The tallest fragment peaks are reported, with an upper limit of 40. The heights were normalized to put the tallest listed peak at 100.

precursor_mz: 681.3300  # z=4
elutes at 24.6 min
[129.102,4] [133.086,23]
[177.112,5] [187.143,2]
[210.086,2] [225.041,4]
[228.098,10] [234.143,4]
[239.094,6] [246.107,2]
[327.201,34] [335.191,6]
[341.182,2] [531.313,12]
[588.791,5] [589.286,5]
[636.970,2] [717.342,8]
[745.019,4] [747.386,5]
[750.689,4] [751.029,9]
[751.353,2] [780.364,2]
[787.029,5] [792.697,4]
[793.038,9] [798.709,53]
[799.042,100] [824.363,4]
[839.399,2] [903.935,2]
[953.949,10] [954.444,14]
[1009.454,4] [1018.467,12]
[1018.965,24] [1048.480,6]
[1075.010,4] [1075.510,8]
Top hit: AEKGSTIETEQKEDKGEDSEPVTSK
Confidence: 90%
Lower-ranked matches: n/a
Elemental formula: C111H184N30O49; Monoisotopic mass: 2721.2828 Da; Cleavages seen: 11 of 24; Protein: Protein enabled homolog (ENAH, Q8N8S7); Measured neutral mass: 2721.291 Da
Fragment ions: y22+++ isotope at 799.042, y22+++ at 798.709, y18++ isotope at 1018.965, y17++ isotope at 954.444, y5 at 531.313, y18++ at 1018.467, internal-GST-H2O at 228.098, y17++ at 953.949, y20+++ isotope at 751.029, y19++ isotope at 1075.510, y3 at 335.191, y10 at 1048.480, y7 at 747.386, y11++ at 588.791, y20+++ at 750.689, y18-H2O++ at 1009.454, y19++ at 1075.010, y1-H2O at 129.102, y2 at 234.143, internal-GST at 246.107

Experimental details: The biological source of the sample is Homo sapiens. Precursors were fragmented using HCD.